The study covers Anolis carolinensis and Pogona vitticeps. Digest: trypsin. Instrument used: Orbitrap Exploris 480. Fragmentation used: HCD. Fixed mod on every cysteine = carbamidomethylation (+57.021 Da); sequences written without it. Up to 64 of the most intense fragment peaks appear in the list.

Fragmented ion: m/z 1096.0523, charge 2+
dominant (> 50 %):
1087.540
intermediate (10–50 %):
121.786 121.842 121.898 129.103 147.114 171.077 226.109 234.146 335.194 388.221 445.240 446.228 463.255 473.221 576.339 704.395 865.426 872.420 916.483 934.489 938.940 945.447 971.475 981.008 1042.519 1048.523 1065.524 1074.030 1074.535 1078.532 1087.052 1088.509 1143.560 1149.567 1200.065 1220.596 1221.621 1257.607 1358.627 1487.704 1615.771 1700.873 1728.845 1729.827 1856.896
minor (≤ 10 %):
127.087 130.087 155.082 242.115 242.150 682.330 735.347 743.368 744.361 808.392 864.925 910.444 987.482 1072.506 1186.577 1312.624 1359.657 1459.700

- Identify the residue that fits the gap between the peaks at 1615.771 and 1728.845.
  The gap comes to 113.074. The residue that fits is leucine or isoleucine (L/I), residue mass 113.084.

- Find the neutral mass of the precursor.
  Neutral mass = 2 × (m/z − 1.00728) = 2190.090 Da.

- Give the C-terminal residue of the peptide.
  Lysine [K].

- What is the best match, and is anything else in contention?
  * TEELNREVATNTEQLQTSK | 95%

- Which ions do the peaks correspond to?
  y1-H2O (129.103), y1-NH3 (130.087), y1 (147.114), y2 (234.146), int. QL (242.150), y3 (335.194), y4-H2O (445.240), y4-NH3 (446.228), y4 (463.255), b4 (473.221), y5 (576.339), y6 (704.395), b13-H2O^2 (735.347), b6 (743.368), b13^2 (744.361), b14^2 (808.392), b15^2 (864.925), b15^2 iso1 (865.426), b7 (872.420), y16^2 (916.483), y8 (934.489), b8 (971.475), y17^2 (981.008), b9 (1042.519), y9 (1048.523), precursor-H2O^2 (1087.052), precursor-NH3^2 (1087.540), b10 (1143.560), y10 (1149.567), y11 (1220.596), b11 (1257.607), a13 (1459.700), b13 (1487.704), b14 (1615.771), y15-H2O (1700.873), b15 (1728.845), b16 (1856.896)

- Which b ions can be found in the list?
  b4, b6, b7, b8, b9, b10, b11, b13, b14, b15 and b16.